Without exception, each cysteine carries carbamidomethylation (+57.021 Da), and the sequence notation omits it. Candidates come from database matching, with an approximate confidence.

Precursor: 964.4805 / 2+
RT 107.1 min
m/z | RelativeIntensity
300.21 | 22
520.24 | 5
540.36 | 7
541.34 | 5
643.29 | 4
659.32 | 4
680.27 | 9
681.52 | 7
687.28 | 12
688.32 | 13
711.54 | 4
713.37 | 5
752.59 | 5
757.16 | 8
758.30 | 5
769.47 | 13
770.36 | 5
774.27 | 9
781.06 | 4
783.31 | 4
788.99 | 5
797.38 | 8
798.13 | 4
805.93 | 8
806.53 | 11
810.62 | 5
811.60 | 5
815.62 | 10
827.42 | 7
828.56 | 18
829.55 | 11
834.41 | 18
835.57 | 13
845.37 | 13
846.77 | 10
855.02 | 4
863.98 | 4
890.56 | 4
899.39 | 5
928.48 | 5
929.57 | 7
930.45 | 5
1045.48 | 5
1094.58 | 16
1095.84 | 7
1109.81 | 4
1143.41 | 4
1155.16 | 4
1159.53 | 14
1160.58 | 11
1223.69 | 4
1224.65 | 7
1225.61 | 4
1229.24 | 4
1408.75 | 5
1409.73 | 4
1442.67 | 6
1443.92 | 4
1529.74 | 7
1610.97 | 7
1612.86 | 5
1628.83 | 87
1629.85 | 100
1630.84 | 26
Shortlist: {"DIQYGKEPNNPWSVPAL": "99%"}
PTMs: none; Theoretical neutral mass: 1926.9476 Da; Mass error: -0.6 ppm; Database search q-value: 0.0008; Residues the ladder does not order: D1-Y4, G5-K6, P8-N9, P11-W12, P15-L17
Matched peaks: 300.21 y3 | 520.24 b4 | 687.28 b6-18 | 688.32 b6-17 | 769.47 y7 | 770.36 y7 isotope | 805.93 b14-18^2 | 834.41 b7 | 1045.48 b9 | 1094.58 y10 | 1159.53 b10 | 1160.58 b10 isotope | 1223.69 y11 | 1408.75 y13 | 1409.73 y13 isotope | 1442.67 b12 | 1529.74 b13 | 1628.83 b14 | 1629.85 b14 isotope

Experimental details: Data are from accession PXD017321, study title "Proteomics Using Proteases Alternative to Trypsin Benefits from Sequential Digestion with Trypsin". Organism: Schizosaccharomyces pombe OY26. Setup: LTQ Orbitrap Elite, CID. Fragments were measured at unit resolution, so match them within 0.5 m/z.